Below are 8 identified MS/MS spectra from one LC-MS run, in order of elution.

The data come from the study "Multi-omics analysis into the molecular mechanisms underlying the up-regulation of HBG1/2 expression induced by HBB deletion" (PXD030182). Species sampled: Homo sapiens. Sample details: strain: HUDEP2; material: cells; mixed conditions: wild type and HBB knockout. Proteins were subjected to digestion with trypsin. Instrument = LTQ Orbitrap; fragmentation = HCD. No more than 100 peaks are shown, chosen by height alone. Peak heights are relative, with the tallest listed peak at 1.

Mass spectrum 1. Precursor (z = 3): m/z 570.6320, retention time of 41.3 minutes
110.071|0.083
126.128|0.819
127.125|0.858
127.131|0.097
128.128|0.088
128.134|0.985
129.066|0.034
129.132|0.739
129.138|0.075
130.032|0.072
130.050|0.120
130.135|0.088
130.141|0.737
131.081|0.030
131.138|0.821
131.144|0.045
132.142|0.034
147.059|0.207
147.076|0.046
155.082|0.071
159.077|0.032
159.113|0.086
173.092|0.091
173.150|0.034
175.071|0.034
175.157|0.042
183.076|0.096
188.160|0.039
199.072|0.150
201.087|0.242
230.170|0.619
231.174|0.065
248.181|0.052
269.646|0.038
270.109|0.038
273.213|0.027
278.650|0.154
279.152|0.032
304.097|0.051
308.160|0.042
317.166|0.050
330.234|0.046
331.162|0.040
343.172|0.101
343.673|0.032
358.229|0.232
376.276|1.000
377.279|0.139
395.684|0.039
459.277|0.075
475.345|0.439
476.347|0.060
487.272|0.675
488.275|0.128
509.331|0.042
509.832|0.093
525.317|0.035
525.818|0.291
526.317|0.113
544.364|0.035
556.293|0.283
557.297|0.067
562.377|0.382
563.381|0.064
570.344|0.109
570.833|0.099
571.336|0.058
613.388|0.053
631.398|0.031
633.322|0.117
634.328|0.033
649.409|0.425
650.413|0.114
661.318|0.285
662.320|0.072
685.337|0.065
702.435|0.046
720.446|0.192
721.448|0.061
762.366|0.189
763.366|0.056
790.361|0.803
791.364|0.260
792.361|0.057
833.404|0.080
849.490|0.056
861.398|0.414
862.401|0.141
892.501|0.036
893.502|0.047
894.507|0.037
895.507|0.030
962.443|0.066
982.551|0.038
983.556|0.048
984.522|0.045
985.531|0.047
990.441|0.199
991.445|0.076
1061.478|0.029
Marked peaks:
y1 +K[+229.1629] 376.28
y2 +V 475.35
y3 +S 562.38
y4 +S 649.41
y5 +A 720.45
y6 +E 849.49
b1 +[+229.1629]-Q 358.23
b2 +E 487.27
b3 +C[+71.0371] 661.32
b4 +E 790.36
b5 +A 861.40
b6 +E 990.44
b7 +A 1061.48
y3-H2O 544.36
y4-H2O 631.40
y5-H2O 702.44
a1 330.23
a2 459.28
a3 633.32
a4 762.37
a5 833.40
a6 962.44
int AS-CO 131.08
int SS-CO 147.08
int AS 159.08
int EA-CO 173.09
int SS 175.07
int EA-H2O 183.08
int EA 201.09
int EC[+71.0371] 304.10
cleaved tag 230.17
reporter 126.13
reporter 127.13
reporter 127.13
reporter 128.13
reporter 128.13
reporter 129.13
reporter 129.14
reporter 130.14
reporter 130.14
reporter 131.14
reporter 131.14
reporter+i 132.14
cleaved tag+i 231.17
y1+i 377.28
y2+i 476.35
b2+i 488.28
y3+i 563.38
a3+i 634.33
y4+i 650.41
b3+i 662.32
y5+i 721.45
a4+i 763.37
b4+i 791.36
b4+2i 792.36
b5+i 862.40
b6+i 991.45
Sequences that fit:
1. [+229.1629]-QEC[+71.0371]EAEASSVK[+229.1629] (prob. 90%)
Species: Homo sapiens

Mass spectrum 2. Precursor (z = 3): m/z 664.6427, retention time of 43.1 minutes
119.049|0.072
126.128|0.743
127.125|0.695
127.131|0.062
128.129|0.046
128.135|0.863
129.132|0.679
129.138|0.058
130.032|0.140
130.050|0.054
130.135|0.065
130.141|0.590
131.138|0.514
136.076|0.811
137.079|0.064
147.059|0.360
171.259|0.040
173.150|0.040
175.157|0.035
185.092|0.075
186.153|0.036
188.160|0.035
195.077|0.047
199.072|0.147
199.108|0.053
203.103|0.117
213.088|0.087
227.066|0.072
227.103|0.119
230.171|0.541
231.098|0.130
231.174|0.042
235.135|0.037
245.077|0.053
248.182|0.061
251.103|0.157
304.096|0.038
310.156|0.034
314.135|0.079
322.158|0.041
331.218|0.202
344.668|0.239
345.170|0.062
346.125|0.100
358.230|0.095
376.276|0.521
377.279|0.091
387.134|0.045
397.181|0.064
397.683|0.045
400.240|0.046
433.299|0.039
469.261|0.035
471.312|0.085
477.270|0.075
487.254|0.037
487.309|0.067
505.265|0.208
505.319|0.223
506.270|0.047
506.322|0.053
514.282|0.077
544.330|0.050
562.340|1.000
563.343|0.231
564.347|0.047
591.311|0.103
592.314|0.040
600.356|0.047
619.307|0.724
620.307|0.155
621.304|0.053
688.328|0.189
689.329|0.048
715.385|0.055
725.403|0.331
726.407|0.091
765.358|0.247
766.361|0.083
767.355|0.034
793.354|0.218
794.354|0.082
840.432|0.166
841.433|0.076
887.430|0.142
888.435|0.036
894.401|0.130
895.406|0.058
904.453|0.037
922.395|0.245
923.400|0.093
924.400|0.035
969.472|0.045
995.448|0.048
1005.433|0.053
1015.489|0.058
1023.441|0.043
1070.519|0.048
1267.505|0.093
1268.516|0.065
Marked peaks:
y1 +K[+229.1629] 376.28
y2 +E 505.32
y3 +G 562.34
y4 +Y 725.40
y5 +D 840.43
y6 +E 969.47
y7 +T 1070.52
b1 +[+229.1629]-T 331.22
b2 +C[+71.0371] 505.27
b3 +N 619.31
b4 +C[+71.0371] 793.35
b5 +E 922.40
b6 +T 1023.44
b8 +ED 1267.51
y2-H2O 487.31
y3-H2O 544.33
b2-H2O 487.25
b6-H2O 1005.43
a2 477.27
a3 591.31
a4 765.36
a5 894.40
a6 995.45
int ET-CO 203.10
int ET-H2O 213.09
int ED-H2O 227.07
int ET 231.10
int ED 245.08
int C[+71.0371]E 304.10
int TED 346.13
imm(Y) 136.08
cleaved tag 230.17
reporter 126.13
reporter 127.13
reporter 127.13
reporter 128.13
reporter 128.14
reporter 129.13
reporter 129.14
reporter 130.14
reporter 130.14
reporter 131.14
imm(Y)+i 137.08
cleaved tag+i 231.17
y1+i 377.28
b2+i 506.27
y2+i 506.32
y3+i 563.34
y3+2i 564.35
a3+i 592.31
b3+i 620.31
y4+i 726.41
a4+i 766.36
b4+i 794.35
y5+i 841.43
a5+i 895.41
b5+i 923.40
b5+2i 924.40
b8+i 1268.52
Sequences that fit:
1. [+229.1629]-TC[+71.0371]NC[+71.0371]ETEDYGEK[+229.1629] (prob. 90%)
Species: Homo sapiens

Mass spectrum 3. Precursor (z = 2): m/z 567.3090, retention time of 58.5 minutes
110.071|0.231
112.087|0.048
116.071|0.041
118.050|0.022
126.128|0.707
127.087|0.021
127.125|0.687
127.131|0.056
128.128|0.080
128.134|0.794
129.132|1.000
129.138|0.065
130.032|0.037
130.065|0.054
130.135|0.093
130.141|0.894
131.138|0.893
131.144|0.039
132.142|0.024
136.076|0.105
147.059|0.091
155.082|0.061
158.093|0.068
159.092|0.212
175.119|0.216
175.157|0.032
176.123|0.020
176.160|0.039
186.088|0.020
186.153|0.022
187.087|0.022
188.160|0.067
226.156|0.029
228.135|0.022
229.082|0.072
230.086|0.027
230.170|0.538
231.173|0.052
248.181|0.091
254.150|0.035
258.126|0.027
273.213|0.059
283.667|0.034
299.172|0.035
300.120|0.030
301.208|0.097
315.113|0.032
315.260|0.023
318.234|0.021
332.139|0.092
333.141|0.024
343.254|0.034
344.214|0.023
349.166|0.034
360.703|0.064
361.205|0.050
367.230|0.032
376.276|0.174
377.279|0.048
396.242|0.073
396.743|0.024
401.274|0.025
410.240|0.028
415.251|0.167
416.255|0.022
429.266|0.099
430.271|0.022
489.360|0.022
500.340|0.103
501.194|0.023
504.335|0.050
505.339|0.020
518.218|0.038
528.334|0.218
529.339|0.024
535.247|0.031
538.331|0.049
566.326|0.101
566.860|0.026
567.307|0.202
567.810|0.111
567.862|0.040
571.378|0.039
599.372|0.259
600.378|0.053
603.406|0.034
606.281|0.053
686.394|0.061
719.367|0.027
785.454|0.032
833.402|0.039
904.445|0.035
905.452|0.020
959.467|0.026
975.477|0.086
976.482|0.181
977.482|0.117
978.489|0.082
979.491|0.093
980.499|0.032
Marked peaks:
y1 +R 175.12
y2 +C[+71.0371] 349.17
y3 +W 535.25
y4 +A 606.28
y5 +I 719.37
y6 +N 833.40
b1 +[+229.1629]-A 301.21
b2 +N 415.25
b3 +I 528.33
b4 +A 599.37
b5 +W 785.45
y1-NH3 158.09
y2-NH3 332.14
y3-NH3 518.22
a1 273.21
a3 500.34
a4 571.38
prec^2 567.31
int NIA 299.17
imm(R-NH3) 112.09
imm(W) 159.09
cleaved tag 230.17
reporter 126.13
reporter 127.13
reporter 127.13
reporter 128.13
reporter 128.13
reporter 129.13
reporter 129.14
reporter 130.14
reporter 130.14
reporter 131.14
reporter 131.14
reporter+i 132.14
y1+i 176.12
cleaved tag+i 231.17
y2-NH3+i 333.14
b2+i 416.26
b3+i 529.34
prec^2+i 567.81
b4+i 600.38
Sequences that fit:
1. [+229.1629]-ANIAWC[+71.0371]R (prob. 90%)
Species: Homo sapiens

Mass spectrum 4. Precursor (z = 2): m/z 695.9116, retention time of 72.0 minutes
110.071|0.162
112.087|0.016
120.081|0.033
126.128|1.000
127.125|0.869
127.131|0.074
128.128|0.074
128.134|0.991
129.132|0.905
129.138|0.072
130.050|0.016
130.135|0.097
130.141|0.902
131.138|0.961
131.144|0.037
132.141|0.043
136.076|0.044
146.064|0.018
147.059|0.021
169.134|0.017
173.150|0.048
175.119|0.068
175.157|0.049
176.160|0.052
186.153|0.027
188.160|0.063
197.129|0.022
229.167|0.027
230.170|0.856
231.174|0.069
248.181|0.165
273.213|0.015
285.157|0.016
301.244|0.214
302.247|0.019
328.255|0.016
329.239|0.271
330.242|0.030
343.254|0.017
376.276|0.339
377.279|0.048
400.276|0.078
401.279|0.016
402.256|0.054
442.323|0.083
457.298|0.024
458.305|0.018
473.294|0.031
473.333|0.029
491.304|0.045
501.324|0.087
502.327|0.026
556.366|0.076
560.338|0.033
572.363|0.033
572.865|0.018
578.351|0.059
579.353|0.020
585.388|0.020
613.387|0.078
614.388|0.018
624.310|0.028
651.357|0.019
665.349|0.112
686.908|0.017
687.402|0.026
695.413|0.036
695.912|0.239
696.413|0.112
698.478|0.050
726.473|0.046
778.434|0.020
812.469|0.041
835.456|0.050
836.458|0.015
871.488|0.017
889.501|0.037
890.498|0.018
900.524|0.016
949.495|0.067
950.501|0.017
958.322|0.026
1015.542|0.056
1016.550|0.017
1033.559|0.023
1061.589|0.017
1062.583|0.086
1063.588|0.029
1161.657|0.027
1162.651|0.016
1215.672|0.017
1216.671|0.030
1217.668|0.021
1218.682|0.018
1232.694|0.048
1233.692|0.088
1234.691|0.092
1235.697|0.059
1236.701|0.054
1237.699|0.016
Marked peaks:
y1 +K[+229.1629] 376.28
y2 +D 491.30
y3 +C[+71.0371] 665.35
y4 +I 778.43
y5 +G 835.46
y6 +N 949.50
y7 +L 1062.58
b1 +[+229.1629]-V 329.24
b2 +L 442.32
b3 +N 556.37
b4 +G 613.39
b5 +I 726.47
b6 +C[+71.0371] 900.52
b7 +D 1015.54
y2-H2O 473.29
a1 301.24
a4 585.39
a5 698.48
prec-H2O^2 686.91
prec-NH3^2 687.40
prec^2 695.91
int LNG 285.16
cleaved tag 230.17
reporter 126.13
reporter 127.13
reporter 127.13
reporter 128.13
reporter 128.13
reporter 129.13
reporter 129.14
reporter 130.14
reporter 130.14
reporter 131.14
reporter 131.14
reporter+i 132.14
cleaved tag+i 231.17
a1+i 302.25
b1+i 330.24
y1+i 377.28
b4+i 614.39
prec^2+i 696.41
y5+i 836.46
y6+i 950.50
b7+i 1016.55
y7+i 1063.59
Sequences that fit:
1. [+229.1629]-VLNGIC[+71.0371]DK[+229.1629] (prob. 90%)

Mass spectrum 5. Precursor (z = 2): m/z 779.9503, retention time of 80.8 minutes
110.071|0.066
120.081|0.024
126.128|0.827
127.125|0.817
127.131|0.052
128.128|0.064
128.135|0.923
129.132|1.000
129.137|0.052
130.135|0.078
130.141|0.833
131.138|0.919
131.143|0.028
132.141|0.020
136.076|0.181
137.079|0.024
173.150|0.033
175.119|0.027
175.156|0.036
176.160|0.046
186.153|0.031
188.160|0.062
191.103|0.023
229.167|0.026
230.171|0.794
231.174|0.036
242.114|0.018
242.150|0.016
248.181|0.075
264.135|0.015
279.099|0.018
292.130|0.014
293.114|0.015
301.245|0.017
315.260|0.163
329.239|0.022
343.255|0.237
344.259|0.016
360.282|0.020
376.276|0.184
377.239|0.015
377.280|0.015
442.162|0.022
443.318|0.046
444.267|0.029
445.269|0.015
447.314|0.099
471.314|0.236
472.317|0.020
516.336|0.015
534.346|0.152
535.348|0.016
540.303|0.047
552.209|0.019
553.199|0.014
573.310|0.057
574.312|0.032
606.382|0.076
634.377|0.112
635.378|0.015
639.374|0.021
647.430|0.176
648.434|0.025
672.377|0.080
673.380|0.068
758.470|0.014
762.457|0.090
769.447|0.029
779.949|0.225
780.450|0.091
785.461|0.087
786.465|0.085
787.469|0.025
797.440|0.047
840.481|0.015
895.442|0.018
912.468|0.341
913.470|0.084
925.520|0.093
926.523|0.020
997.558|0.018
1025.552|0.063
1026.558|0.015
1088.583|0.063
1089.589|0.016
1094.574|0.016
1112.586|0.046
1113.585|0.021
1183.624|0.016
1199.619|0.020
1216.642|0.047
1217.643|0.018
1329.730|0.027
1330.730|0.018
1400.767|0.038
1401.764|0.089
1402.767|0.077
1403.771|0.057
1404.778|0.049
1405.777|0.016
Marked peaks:
y1 +K[+229.1629] 376.28
y3 +TG 534.35
y4 +L 647.43
b1 +[+229.1629]-V 329.24
b6 912.47
b7 +L 1025.55
b9 +TG 1183.62
y3-H2O 516.34
y8-NH3 1112.59
a1 301.25
a7 997.56
prec^2 779.95
imm(F) 120.08
cleaved tag 230.17
reporter 126.13
reporter 127.13
reporter 127.13
reporter 128.13
reporter 128.14
reporter 129.13
reporter 129.14
reporter 130.14
reporter 130.14
reporter 131.14
reporter 131.14
reporter+i 132.14
cleaved tag+i 231.17
y1+i 377.28
y3+i 535.35
y4+i 648.43
prec^2+i 780.45
b6+i 913.47
b7+i 1026.56
y8-NH3+i 1113.59
Sequences that fit:
1. [+229.1629]-VTSM[+15.9949]TFLTGK[+229.1629] (prob. 90%)
Elemental formula: C64[13C]8H121N13[15N]2O20S
Theoretical neutral mass: 1557.8842 Da
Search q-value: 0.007
Species: Homo sapiens

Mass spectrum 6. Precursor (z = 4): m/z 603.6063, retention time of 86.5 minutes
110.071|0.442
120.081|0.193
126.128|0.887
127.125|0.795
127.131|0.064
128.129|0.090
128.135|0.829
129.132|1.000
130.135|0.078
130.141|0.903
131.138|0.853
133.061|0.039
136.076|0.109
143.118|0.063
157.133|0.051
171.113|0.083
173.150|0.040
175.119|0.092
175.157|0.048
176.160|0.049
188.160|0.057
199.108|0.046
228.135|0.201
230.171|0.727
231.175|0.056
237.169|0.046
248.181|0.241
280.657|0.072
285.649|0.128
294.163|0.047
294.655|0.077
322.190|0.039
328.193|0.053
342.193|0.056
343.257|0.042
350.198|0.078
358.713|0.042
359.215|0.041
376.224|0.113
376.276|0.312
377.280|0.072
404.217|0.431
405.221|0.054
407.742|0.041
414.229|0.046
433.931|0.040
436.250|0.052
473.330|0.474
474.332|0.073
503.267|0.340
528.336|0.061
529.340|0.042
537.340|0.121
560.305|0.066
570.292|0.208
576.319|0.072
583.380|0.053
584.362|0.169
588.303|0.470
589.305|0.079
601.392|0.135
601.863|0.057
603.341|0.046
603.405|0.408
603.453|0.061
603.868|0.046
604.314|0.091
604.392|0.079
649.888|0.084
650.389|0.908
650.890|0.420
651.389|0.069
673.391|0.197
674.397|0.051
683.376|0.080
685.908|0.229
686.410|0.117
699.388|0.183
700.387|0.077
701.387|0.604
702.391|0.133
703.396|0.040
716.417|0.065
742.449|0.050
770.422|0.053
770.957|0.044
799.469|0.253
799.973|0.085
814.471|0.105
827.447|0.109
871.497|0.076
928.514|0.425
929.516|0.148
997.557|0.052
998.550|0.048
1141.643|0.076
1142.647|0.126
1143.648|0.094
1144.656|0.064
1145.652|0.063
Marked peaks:
y1 +K[+229.1629] 376.28
y2 +P 473.33
y2^2 237.17
y3 +Q 601.39
y4 +D 716.42
y4^2 358.71
y5^2 +K[+229.1629] 537.34
y6^2 +E 601.86
y7^2 +P 650.39
y7^3 433.93
y8^2 +A 685.91
y9^2 +L 742.45
y10^2 +G 770.96
y11^2 +G 799.47
b1 +[+229.1629]-C[+71.0371] 404.22
b3 +PS 588.30
b4 +I 701.39
b5 +L 814.47
b6 +G 871.50
b7 +G 928.51
y3-H2O 583.38
y3-NH3 584.36
y4-NH3 699.39
y4-NH3^2 350.20
y5-H2O^2 528.34
b3-H2O 570.29
b4-H2O 683.38
a1 376.22
a3 560.31
a4 673.39
int LG-CO 143.12
int LG 171.11
int LGG 228.14
int PEK[+229.1629]DQ 827.45
cleaved tag 230.17
reporter 126.13
reporter 127.13
reporter 127.13
reporter 128.13
reporter 128.14
reporter 129.13
reporter 130.14
reporter 130.14
reporter 131.14
cleaved tag+i 231.18
y1+i 377.28
b1+i 405.22
y2+i 474.33
b3+i 589.31
y7^2+i 650.89
y7^2+2i 651.39
a4+i 674.40
y8^2+i 686.41
y4-NH3+i 700.39
b4+i 702.39
b4+2i 703.40
y11^2+i 799.97
b7+i 929.52
Sequences that fit:
1. [+229.1629]-C[+71.0371]PSILGGLAPEK[+229.1629]DQPK[+229.1629] (prob. 90%)
Species: Homo sapiens

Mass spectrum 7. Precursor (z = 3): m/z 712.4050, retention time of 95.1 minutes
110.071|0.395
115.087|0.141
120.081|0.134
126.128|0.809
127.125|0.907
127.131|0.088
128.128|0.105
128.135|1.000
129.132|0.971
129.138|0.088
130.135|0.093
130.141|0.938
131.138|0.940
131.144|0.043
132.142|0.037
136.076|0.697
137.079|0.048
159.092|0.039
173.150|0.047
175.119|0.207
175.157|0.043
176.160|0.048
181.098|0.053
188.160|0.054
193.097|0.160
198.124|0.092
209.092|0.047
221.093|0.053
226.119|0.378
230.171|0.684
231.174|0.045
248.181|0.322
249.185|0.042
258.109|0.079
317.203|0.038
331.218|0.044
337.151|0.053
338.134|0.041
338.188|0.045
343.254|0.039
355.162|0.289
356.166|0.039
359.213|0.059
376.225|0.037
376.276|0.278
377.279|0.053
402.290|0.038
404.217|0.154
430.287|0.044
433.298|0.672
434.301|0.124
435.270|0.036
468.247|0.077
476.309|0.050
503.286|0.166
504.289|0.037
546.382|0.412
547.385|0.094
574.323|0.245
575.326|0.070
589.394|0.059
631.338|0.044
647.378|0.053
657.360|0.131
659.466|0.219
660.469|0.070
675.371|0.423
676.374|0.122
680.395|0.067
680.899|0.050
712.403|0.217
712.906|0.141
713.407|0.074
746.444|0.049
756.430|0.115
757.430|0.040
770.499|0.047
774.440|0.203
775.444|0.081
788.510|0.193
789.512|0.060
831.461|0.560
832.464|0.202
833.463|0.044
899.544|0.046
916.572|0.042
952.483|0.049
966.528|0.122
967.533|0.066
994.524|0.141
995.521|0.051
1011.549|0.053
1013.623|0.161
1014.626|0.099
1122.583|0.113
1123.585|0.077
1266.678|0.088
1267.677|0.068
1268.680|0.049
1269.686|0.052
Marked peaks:
y1 +K[+229.1629] 376.28
y2 +G 433.30
y3 +L 546.38
y4 +L 659.47
y5 +E 788.51
y6 +Q 916.57
y7 +P 1013.62
b1 +[+229.1629]-C[+71.0371] 404.22
b2 +V 503.29
b3 +A 574.32
b4 +T 675.37
b5 +V 774.44
b6 +G 831.46
b7 +Y 994.52
b8 +Q 1122.58
y5-H2O 770.50
y6-NH3 899.54
b4-H2O 657.36
b5-H2O 756.43
a1 376.23
a4 647.38
a5 746.44
a7 966.53
prec^3 712.40
int GY-CO 193.10
int QP-CO 198.12
int GY 221.09
int QP 226.12
int QE 258.11
int PQE-H2O 337.15
int PQE 355.16
int PQEL 468.25
imm(Y) 136.08
cleaved tag 230.17
reporter 126.13
reporter 127.13
reporter 127.13
reporter 128.13
reporter 128.14
reporter 129.13
reporter 129.14
reporter 130.14
reporter 130.14
reporter 131.14
reporter 131.14
reporter+i 132.14
imm(Y)+i 137.08
cleaved tag+i 231.17
int PQE+i 356.17
y1+i 377.28
y2+i 434.30
b2+i 504.29
y3+i 547.39
b3+i 575.33
y4+i 660.47
b4+i 676.37
b5-H2O+i 757.43
b5+i 775.44
y5+i 789.51
b6+i 832.46
b6+2i 833.46
a7+i 967.53
b7+i 995.52
y7+i 1014.63
b8+i 1123.59
Sequences that fit:
1. [+229.1629]-C[+71.0371]VATVGYQPQELLGK[+229.1629] (prob. 90%)
Species: Homo sapiens

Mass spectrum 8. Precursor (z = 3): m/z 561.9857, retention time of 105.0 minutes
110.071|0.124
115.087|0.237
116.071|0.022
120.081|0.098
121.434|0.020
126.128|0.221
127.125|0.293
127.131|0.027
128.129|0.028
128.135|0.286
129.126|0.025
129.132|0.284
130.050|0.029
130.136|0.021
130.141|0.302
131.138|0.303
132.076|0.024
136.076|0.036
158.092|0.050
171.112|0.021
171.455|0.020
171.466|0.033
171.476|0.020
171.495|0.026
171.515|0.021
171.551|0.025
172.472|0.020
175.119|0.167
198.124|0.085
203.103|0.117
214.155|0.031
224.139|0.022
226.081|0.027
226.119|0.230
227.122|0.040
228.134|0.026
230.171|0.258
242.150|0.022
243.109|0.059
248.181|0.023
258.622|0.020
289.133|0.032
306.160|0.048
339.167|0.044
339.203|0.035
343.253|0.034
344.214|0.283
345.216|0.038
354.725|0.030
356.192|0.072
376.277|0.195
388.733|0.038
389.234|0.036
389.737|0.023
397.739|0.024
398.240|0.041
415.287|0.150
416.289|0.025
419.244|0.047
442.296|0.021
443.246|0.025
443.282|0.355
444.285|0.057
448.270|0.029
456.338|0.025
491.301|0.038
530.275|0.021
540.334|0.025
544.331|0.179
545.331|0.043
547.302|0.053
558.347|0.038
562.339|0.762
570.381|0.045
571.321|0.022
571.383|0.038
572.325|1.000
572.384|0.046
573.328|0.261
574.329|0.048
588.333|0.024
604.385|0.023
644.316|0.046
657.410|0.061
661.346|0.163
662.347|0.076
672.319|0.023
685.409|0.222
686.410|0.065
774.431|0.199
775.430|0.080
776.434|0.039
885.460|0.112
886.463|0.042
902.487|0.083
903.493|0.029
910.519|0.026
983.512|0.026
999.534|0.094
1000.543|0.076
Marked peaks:
y1 +R 175.12
y2 +M 306.16
y3 +L 419.24
y4 +Q 547.30
y5 +N 661.35
y6 +L 774.43
y7 +Q 902.49
y8 +P 999.53
b1 +[+229.1629]-N 344.21
b2 +V 443.28
b3 +E 572.33
b4 +I 685.41
b6 +PQ 910.52
y1-NH3 158.09
y2-NH3 289.13
y4-NH3 530.28
y5-NH3 644.32
y7-NH3 885.46
a2 415.29
a3 544.33
a4 657.41
int PQ-CO 198.12
int QL-CO 214.16
int PQ 226.12
int LN 228.13
int QL 242.15
int NQ 243.11
int IPQ 339.20
int QLN 356.19
cleaved tag 230.17
reporter 126.13
reporter 127.13
reporter 127.13
reporter 128.13
reporter 128.14
reporter 129.13
reporter 129.13
reporter 130.14
reporter 130.14
reporter 131.14
int PQ+i 227.12
b1+i 345.22
a2+i 416.29
b2+i 444.29
a3+i 545.33
b3+i 573.33
b3+2i 574.33
y5+i 662.35
b4+i 686.41
y6+i 775.43
y6+2i 776.43
y7-NH3+i 886.46
y7+i 903.49
y8+i 1000.54
Sequences that fit:
1. [+229.1629]-NVEIPQLNQLMR (prob. 99%)
Elemental formula: C70[13C]4H127N20[15N]O21S
Theoretical neutral mass: 1682.9341 Da
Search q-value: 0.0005
Species: Homo sapiens